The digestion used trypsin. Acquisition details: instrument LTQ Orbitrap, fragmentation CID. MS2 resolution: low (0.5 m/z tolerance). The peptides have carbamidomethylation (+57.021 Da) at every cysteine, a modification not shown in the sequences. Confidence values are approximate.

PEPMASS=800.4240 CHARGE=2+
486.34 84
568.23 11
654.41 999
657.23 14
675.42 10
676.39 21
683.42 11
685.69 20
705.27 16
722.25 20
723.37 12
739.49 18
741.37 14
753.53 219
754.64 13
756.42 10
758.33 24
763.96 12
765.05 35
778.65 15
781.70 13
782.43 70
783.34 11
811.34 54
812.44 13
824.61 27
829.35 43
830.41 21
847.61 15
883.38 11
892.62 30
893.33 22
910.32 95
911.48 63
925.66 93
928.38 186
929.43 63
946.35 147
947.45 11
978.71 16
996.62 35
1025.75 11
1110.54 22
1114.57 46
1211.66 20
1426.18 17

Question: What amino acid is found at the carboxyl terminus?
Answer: Arginine (R).

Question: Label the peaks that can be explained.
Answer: y6 654.41, y7 753.53, b10-H2O 928.38, b10 946.35, y9 925.66, y4 486.34, b12 1114.57, b9-H2O 829.35, y10 996.62, y8 824.61, b8-H2O 758.33, y11 1110.54, y14-H2O 2+ 676.39, y7 13C 754.64, b10 13C 947.45

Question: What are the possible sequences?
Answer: ETASTNATAVPAPITR
Match probability: 99%

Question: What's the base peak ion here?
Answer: m/z 654.41 is identified as y6, representing the last 6 residues (PAPITR), charge 1+.

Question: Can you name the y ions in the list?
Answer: y4, y6, y7, y8, y9, y10 and y11.

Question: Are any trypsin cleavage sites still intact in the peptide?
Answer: It has none.

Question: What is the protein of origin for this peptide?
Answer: Uncharacterized protein (Tb09.160.5530, Q38EJ5), residues 119 to 134.